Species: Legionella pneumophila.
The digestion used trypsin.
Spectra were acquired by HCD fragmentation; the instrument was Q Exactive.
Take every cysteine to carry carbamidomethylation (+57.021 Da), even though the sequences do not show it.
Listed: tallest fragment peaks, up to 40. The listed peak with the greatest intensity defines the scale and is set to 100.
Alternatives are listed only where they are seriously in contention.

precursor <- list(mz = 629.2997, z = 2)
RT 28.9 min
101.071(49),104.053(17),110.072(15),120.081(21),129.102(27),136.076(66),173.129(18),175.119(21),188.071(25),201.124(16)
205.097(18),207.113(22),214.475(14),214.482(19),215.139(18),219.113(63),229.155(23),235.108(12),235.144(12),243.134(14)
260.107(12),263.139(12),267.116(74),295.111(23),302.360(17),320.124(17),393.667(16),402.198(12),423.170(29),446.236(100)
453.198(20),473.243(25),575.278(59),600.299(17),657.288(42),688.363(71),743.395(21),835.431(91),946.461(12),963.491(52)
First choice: YMQFIEPSSR
Assignment confidence: confident
Modified residues: none | Elemental formula: C56H84N14O17S | Mass error: -0.9 ppm | Matched intensity: 62% | Cleavages seen: 6 of 9 | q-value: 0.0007 | Specificity: one end was not made by the enzyme
Identified fragments:
101.071(49) "imm. Q",104.053(17) "imm. M",110.072(15) "unknown",120.081(21) "imm. F",129.102(27) "unknown",136.076(66) "imm. Y",173.129(18) "unknown",175.119(21) "y1",188.071(25) "unknown",201.124(16) "unknown"
205.097(18) "unknown",207.113(22) "unknown",214.475(14) "unknown",214.482(19) "unknown",215.139(18) "int. IE-CO",219.113(63) "unknown",229.155(23) "unknown",235.108(12) "unknown",235.144(12) "unknown",243.134(14) "int. IE"
260.107(12) "int. MQ",263.139(12) "unknown",267.116(74) "a2",295.111(23) "b2",302.360(17) "unknown",320.124(17) "unknown",393.667(16) "unknown",402.198(12) "unknown",423.170(29) "b3",446.236(100) "y4"
453.198(20) "unknown",473.243(25) "y8-H2O^2",575.278(59) "y5",600.299(17) "unknown",657.288(42) "unknown",688.363(71) "y6",743.395(21) "unknown",835.431(91) "y7",946.461(12) "y8-NH3",963.491(52) "y8"